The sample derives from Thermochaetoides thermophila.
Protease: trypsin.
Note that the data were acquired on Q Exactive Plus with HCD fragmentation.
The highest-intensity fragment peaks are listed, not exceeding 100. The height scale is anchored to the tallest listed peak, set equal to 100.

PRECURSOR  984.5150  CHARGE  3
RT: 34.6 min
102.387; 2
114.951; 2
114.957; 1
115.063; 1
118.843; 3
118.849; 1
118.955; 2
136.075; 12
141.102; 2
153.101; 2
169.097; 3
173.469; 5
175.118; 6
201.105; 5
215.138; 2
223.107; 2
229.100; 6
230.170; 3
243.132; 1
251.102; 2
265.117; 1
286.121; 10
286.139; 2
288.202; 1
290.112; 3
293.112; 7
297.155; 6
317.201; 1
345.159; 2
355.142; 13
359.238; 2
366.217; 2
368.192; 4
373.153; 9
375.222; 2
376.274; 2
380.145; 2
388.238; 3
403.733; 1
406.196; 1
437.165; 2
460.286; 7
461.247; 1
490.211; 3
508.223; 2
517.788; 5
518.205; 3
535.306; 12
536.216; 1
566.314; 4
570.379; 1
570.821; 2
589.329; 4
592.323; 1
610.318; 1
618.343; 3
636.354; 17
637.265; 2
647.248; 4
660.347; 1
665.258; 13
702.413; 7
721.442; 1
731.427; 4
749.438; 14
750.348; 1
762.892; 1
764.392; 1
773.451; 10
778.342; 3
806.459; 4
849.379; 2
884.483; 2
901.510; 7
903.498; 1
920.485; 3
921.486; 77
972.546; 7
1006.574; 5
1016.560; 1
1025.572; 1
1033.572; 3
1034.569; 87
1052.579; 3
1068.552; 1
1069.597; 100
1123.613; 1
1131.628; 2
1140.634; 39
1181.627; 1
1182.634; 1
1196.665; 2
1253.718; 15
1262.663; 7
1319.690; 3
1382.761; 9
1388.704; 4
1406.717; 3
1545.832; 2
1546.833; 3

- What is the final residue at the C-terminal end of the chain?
  R, that is, arginine.

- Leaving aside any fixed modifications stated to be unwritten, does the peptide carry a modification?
  Yes. Modification entry: a TMT 6/10/11-plex tag on the N-terminus.

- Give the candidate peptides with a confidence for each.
  [TMT6plex]-SAFTIGDLPMGSYEIAPAQALETAIR
Confidence: 0.99

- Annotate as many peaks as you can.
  [(1069.597, "y10"), (1034.569, "b8"), (921.486, "b7"), (1140.634, "y11"), (636.354, "b4"), (1253.718, "y12"), (749.438, "b5"), (665.258, "int. PMGSYE"), (535.306, "b3"), (136.075, "Imm-Y"), (773.451, "y7"), (286.121, "int. PMG"), (1382.761, "y13"), (373.153, "int. PMGS"), (1262.663, "b10"), (293.112, "int. YE"), (972.546, "y9"), (901.510, "y8"), (702.413, "y6"), (460.286, "y4"), (297.155, "int. PAQ"), (229.100, "int. PM"), (175.118, "y1"), (201.105, "int. PM-CO"), (1006.574, "a8"), (806.459, "b6"), (589.329, "y5"), (1388.704, "b12-H2O"), (368.192, "int. APAQ"), (731.427, "b5-H2O"), (230.170, "tag ion"), (618.343, "b4-H2O"), (169.097, "int. AP"), (1052.579, "y10-NH3"), (1406.717, "b12"), (1319.690, "b11"), (388.238, "b2"), (1546.833, "y14 isotope"), (286.139, "int. IGD"), (223.107, "int. SY-CO"), (1545.832, "y14"), (570.821, "y11^2+"), (437.165, "int. GSYE"), (1131.628, "b9"), (251.102, "int. SY"), (141.102, "int. AP-CO"), (215.138, "int. TI"), (359.238, "y3"), (884.483, "y8-NH3"), (380.145, "int. SYE"), (317.201, "b1"), (1123.613, "y11-NH3"), (406.196, "int. YEI"), (1016.560, "b8-H2O"), (288.202, "y2"), (265.117, "int. YE-CO"), (721.442, "a5"), (610.318, "int. PAQALE"), (536.216, "int. PMGSY"), (243.132, "int. EI")]